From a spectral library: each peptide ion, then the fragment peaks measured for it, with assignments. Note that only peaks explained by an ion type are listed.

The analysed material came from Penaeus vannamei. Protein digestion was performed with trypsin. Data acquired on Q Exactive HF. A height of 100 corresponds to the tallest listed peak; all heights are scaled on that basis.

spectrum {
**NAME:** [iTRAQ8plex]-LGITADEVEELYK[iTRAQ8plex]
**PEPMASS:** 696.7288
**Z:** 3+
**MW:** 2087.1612
102.055  37 <imm E>
136.076  37 <imm Y>
201.124  11 <internal-EV-CO>
229.118  19 <internal-EV>
241.081  14 <internal-EE-H2O>
245.076  19 <internal-DE>
259.092  27 <internal-EE>
288.118  11 <internal-TAD>
305.209  32 <intact tag>
418.294  49 <b1>
451.315  100 <y1>
475.317  16 <b2>
588.399  41 <b3>
614.380  95 <y2>
689.452  13 <b4>
727.468  23 <y3>
760.485  20 <b5>
856.509  12 <y4>
875.511  41 <b6>
1004.556  85 <b7>
1103.623  22 <b8>
1361.704  11 <b10>
}
Assignment confidence: 99%

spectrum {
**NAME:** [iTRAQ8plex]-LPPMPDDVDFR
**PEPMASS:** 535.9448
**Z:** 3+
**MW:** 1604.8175
175.119  22 <y1>
322.187  100 <y2>
328.113  13 <internal-PDD>
432.198  11 <y7^2+>
651.309  21 <y5>
766.332  17 <y6>
863.388  56 <y7>
1091.482  9 <y9>
}
Assignment confidence: 99%

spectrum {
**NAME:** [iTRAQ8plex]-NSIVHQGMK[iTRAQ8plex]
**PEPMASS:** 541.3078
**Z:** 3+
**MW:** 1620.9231
110.071  100 <imm H>
305.209  39 <intact tag>
419.253  28 <b1>
428.253  14 <b5^2+>
451.315  74 <y1>
506.284  28 <b2>
601.359  15 <b3-H2O>
619.370  41 <b3>
639.378  36 <y3>
718.439  47 <b4>
}
Assignment confidence: 90%

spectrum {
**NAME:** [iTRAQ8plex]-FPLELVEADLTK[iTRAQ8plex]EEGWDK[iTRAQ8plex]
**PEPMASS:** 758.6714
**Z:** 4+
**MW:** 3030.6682
102.055  14 <imm E>
159.091  13 <imm W>
229.118  11 <internal-VE>
340.187  22 <internal-PLE>
424.286  8 <a1>
451.317  57 <y1>
452.277  100 <b1>
566.343  36 <y2>
662.418  20 <b3>
750.421  13 <y7^2+>
791.458  78 <b4>
800.939  16 <y8^2+>
809.446  22 <y4>
857.491  11 <y9^2+>
904.544  48 <b5>
914.998  16 <y10^2+>
938.490  9 <y5>
950.519  16 <y11^2+>
1003.609  10 <b6>
1015.036  26 <y12^2+>
1067.531  11 <y6>
}
Assignment confidence: 99%